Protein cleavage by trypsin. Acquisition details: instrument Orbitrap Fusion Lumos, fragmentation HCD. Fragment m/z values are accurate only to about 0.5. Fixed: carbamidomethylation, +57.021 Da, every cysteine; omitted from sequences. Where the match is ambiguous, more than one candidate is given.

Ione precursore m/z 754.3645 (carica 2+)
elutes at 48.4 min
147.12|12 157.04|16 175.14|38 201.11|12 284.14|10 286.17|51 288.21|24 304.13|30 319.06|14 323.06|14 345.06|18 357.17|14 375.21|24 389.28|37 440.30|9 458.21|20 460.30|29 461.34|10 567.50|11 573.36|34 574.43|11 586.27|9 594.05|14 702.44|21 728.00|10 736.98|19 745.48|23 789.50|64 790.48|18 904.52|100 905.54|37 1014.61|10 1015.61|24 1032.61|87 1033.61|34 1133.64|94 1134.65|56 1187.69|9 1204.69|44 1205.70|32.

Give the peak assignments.
a2 147.12, b2-18 157.04, y1 or b2 175.14, b3-18 286.17, y2 288.21, b3 304.13, b4-18 357.17, b4 375.21, y3 389.28, b5-18 458.21, y4 460.30, y4 M+1 461.34, y10(2+) 567.50, y5 573.36, y5 M+1 574.43, b6-18 586.27, y11-18(2+) 594.05, y6 702.44, precursor-18(2+) 745.48, y7 789.50, y7 M+1 790.48, y8 904.52, y8 M+1 905.54, y9-18 1014.61, y9-17 1015.61, y9 1032.61, y9 M+1 1033.61, y10 1133.64, y10 M+1 1134.65, y11-17 1187.69, y11 1204.69, y11 M+1 1205.70

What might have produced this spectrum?
SSEATQDSELATLR
Match confidence: 0.99

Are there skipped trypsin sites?
None.

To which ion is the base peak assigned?
m/z 904.52: y8, the last 8 residues (DSELATLR), charge 1+.